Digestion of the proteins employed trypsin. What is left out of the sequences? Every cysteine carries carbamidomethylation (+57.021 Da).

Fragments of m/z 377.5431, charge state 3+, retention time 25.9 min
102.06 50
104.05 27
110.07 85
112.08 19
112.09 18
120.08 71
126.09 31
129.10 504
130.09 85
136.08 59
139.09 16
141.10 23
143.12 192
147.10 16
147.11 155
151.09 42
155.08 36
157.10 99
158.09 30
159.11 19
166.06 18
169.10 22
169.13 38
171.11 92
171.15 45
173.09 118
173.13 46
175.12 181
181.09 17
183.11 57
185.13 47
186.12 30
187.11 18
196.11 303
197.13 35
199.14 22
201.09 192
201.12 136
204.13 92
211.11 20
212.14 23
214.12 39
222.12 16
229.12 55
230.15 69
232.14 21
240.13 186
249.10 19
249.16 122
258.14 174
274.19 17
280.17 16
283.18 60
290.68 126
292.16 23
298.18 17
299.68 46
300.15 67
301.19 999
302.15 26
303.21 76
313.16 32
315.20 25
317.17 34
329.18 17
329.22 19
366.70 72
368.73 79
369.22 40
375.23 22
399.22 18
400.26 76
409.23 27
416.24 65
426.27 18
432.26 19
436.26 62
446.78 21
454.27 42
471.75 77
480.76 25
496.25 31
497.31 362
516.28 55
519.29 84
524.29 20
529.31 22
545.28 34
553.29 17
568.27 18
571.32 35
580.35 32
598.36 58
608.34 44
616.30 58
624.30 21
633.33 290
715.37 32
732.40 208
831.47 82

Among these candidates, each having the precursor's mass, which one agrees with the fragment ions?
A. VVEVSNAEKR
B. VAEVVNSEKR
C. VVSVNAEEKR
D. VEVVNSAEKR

B, which is VAEVVNSEKR. Matches (b and y ions) = 5 for A, 15 for B, 5 for C and 5 for D.

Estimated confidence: very strong
Assigned peaks: 102.06 Imm-E; 112.09 Imm-R-NH3; 143.12 a2; 158.09 y1-NH3; 171.11 b2; 175.12 y1; 300.15 b3; 303.21 y2; 317.17 y5++; 366.70 y6++; 399.22 b4; 416.24 y7++; 432.26 y3; 471.75 y8-H2O++; 480.76 y8++; 516.28 y9++; 519.29 y4; 616.30 y5-NH3; 633.33 y5; 715.37 y6-NH3; 732.40 y6; 831.47 y7